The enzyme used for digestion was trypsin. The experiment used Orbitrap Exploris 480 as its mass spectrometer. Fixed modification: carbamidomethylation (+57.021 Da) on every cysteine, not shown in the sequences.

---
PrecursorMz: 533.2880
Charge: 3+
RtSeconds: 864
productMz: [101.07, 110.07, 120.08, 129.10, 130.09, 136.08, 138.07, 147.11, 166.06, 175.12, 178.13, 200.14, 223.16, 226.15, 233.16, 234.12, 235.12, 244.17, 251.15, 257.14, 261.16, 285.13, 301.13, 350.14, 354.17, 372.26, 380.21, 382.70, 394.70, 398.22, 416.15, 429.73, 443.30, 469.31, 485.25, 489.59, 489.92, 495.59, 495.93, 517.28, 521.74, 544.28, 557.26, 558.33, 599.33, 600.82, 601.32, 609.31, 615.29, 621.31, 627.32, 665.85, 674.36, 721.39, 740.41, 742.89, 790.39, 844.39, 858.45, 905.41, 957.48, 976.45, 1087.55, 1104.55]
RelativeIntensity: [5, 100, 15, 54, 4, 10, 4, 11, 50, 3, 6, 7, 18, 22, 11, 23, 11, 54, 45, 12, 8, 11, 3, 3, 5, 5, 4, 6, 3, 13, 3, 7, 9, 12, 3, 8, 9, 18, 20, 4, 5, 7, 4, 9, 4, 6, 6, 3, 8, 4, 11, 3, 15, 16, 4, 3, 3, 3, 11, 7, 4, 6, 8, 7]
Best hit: IHFLTQHYDAKPK
Conf.: 0.99
Calculated monoisotopic mass: 1596.8413 Da
Matched intensity: 72%
Measured neutral mass: 1596.842 Da
Specificity: one end was not made by the enzyme
Explained peaks: {"110.07": "Imm-H", "244.17": "y2", "129.10": "y1-H2O", "251.15": "b2", "226.15": "y2-H2O", "495.93": "y12³⁺ iso1", "495.59": "y12³⁺", "223.16": "a2", "721.39": "y6", "674.36": "y11²⁺", "120.08": "Imm-F", "398.22": "b3", "257.14": "internal HF-CO", "285.13": "internal HF", "147.11": "y1", "233.16": "internal FL-CO", "858.45": "y7", "136.08": "Imm-Y", "558.33": "y5", "443.30": "y4", "1087.55": "y9", "261.16": "internal FL", "200.14": "internal AK", "544.28": "y9²⁺", "429.73": "y7²⁺", "601.32": "y10²⁺ iso1", "600.82": "y10²⁺", "372.26": "y3", "101.07": "Imm-Q", "740.41": "b6", "380.21": "b3-H2O", "130.09": "y1-NH3", "742.89": "y12²⁺", "416.15": "internal HYD", "665.85": "y11-NH3²⁺", "301.13": "internal HY", "350.14": "internal YDA"}